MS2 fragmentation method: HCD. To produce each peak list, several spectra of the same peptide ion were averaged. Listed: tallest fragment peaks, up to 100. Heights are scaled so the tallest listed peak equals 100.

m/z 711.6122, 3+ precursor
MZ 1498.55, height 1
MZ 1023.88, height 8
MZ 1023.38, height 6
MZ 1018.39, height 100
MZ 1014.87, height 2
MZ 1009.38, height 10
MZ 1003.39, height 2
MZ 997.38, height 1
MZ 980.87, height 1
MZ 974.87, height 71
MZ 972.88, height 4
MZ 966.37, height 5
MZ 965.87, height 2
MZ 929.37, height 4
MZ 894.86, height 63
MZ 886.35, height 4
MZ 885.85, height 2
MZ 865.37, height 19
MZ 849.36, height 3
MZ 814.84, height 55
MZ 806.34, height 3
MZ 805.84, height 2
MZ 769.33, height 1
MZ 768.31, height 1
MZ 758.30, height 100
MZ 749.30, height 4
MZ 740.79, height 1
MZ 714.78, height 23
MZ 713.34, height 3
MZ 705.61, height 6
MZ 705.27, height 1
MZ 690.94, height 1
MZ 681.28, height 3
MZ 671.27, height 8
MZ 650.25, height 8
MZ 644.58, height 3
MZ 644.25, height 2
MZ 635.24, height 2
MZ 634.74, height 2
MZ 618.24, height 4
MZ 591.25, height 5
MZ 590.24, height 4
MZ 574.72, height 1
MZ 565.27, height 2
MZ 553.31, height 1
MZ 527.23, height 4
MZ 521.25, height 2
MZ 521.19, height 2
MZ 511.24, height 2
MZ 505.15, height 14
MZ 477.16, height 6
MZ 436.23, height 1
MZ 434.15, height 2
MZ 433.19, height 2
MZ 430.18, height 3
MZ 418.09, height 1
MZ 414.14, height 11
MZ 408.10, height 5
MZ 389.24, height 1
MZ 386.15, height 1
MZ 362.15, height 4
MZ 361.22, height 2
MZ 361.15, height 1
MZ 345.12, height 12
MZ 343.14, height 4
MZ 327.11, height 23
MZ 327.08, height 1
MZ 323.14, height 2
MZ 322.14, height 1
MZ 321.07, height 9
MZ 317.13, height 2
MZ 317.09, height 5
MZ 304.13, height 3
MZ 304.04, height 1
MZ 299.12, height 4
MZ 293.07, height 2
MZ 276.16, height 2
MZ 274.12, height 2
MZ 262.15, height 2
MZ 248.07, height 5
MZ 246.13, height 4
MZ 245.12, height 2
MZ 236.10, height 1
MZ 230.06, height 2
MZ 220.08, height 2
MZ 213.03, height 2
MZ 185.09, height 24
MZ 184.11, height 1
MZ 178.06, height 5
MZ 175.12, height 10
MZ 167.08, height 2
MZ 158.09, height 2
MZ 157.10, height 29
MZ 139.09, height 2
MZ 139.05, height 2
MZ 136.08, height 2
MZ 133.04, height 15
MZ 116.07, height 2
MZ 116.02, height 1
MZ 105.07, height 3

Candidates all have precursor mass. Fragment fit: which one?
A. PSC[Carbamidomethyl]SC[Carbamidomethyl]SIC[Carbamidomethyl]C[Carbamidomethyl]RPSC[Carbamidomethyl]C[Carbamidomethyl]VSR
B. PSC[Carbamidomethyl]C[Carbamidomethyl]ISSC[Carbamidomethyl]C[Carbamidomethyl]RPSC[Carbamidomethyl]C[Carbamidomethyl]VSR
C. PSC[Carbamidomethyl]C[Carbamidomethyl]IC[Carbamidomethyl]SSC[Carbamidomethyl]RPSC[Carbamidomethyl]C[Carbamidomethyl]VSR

The answer is PSC[Carbamidomethyl]C[Carbamidomethyl]ISSC[Carbamidomethyl]C[Carbamidomethyl]RPSC[Carbamidomethyl]C[Carbamidomethyl]VSR, option B. Looking at matched b and y ions, we get 17 for A, 23 for B and 20 for C.

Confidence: 99%
Peak annotations: 133.04 (imm. C(cam)) | 157.10 (a2) | 158.09 (y1-NH3) | 167.08 (b2-H2O) | 175.12 (y1) | 185.09 (b2) | 220.08 (int(SC[Carbamidomethyl]-CO)) | 230.06 (int(SC[Carbamidomethyl]-H2O)) | 245.12 (y2-NH3) | 246.13 (int(C[Carbamidomethyl]I-CO)) | 248.07 (int(SC[Carbamidomethyl])) | 262.15 (y2) | 274.12 (int(C[Carbamidomethyl]I)) | 293.07 (int(C[Carbamidomethyl]C[Carbamidomethyl]-CO)) | 317.13 (a3) | 321.07 (int(C[Carbamidomethyl]C[Carbamidomethyl])) | 327.11 (b3-H2O) | 343.14 (int(C[Carbamidomethyl]IS-H2O)) | 345.12 (b3) | 361.15 (int(C[Carbamidomethyl]IS)) | 361.22 (y3) | 408.10 (int(SC[Carbamidomethyl]C[Carbamidomethyl])) | 433.19 (y7++) | 434.15 (int(C[Carbamidomethyl]C[Carbamidomethyl]I)) | 477.16 (a4) | 505.15 (b4) | 511.24 (y8++) | 521.19 (int(SC[Carbamidomethyl]C[Carbamidomethyl]I)) | 521.25 (y4) | 590.24 (a5) | 591.25 (y9++) | 618.24 (b5) | 634.74 (b10++) | 635.24 (b10++ 13C) | 650.25 (y15+++) | 671.27 (y10++) | 681.28 (y5) | 705.27 (b6) | 705.61 (p-H2O+++) | 714.78 (y11++) | 749.30 (y12-H2O++) | 758.30 (y12++) | 768.31 (y6) | 805.84 (y13-H2O++) | 806.34 (y13-NH3++) | 814.84 (y13++) | 865.37 (y7) | 885.85 (y14-H2O++) | 886.35 (y14-NH3++) | 894.86 (y14++) | 965.87 (y15-H2O++) | 966.37 (y15-NH3++) | 974.87 (y15++) | 1009.38 (y16-H2O++) | 1018.39 (y16++) | 1498.55 (y12-NH3)